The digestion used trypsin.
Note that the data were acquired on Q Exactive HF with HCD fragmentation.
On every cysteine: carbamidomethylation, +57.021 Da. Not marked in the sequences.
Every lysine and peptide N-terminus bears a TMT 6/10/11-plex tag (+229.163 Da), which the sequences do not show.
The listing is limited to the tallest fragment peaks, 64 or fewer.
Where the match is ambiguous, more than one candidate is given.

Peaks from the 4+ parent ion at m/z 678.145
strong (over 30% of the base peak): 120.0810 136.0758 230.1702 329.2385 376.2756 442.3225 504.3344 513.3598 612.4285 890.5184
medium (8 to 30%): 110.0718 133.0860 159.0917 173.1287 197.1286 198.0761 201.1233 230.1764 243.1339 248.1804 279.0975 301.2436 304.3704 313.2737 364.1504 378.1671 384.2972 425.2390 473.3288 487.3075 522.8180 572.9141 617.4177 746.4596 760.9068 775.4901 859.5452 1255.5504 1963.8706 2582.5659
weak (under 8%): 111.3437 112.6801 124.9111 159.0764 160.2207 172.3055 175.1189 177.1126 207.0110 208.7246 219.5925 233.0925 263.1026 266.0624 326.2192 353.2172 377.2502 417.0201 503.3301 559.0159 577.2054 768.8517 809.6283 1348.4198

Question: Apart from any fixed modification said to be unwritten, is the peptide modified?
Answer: None.

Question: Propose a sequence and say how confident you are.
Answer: VIAVYDLGGGTFDISILEIQK [99%]

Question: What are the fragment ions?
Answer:
* 120.0810 = imm. F
* 136.0758 = imm. Y
* 159.0764 = internal GT
* 173.1287 = internal IS-CO
* 201.1233 = internal IS
* 230.1702 = whole tag
* 243.1339 = internal LE
* 263.1026 = internal FD
* 279.0975 = internal YD
* 301.2436 = a1
* 329.2385 = b1
* 364.1504 = internal TFD
* 376.2756 = y1
* 378.1671 = internal VYD
* 442.3225 = b2
* 487.3075 = y2-NH3
* 504.3344 = y2
* 513.3598 = b3
* 612.4285 = b4
* 617.4177 = y3
* 746.4596 = y4
* 775.4901 = b5
* 859.5452 = y5
* 890.5184 = b6

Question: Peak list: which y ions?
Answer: y1, y2, y3, y4 and y5.